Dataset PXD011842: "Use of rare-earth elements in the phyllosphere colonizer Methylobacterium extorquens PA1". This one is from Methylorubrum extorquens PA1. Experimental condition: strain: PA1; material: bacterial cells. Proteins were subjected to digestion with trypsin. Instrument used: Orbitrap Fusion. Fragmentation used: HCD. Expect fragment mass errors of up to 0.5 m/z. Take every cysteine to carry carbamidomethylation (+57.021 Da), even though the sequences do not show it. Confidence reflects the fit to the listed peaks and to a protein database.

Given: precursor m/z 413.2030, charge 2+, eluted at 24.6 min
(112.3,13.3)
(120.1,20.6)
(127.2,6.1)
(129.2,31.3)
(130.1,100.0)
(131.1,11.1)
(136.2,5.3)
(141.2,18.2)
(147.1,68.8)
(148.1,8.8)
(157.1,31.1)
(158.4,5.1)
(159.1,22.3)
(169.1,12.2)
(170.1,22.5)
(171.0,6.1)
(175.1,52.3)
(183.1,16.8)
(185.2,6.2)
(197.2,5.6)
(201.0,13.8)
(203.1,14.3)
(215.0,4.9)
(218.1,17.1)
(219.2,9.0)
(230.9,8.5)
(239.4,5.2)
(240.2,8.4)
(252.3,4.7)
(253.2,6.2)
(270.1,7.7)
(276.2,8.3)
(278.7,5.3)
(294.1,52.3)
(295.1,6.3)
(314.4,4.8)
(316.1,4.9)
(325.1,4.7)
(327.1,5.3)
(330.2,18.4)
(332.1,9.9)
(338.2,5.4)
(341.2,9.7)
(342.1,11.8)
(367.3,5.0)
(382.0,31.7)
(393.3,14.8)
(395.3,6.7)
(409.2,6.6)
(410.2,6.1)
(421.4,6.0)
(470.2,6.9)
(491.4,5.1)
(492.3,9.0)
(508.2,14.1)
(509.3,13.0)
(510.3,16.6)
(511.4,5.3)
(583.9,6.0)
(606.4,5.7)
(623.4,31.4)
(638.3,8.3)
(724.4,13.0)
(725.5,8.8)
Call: TTDDVFK (secure)
Modified residues: none
Molecular formula: C36H56N8O14
Calculated mass: 824.3916 Da
Intensity explained: 32%
Backbone bonds with an ion: 6 of 6
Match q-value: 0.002
Observed mass: 824.391 Da
Residues whose order the peaks leave open: none
Labelled peaks: 120.1 Imm-F | 147.1 y1 | 175.1 a2 | 185.2 b2-H2O | 203.1 b2 | 276.2 y2-H2O | 294.1 y2 | 393.3 y3 | 508.2 y4 | 606.4 y5-NH3 | 623.4 y5 | 724.4 y6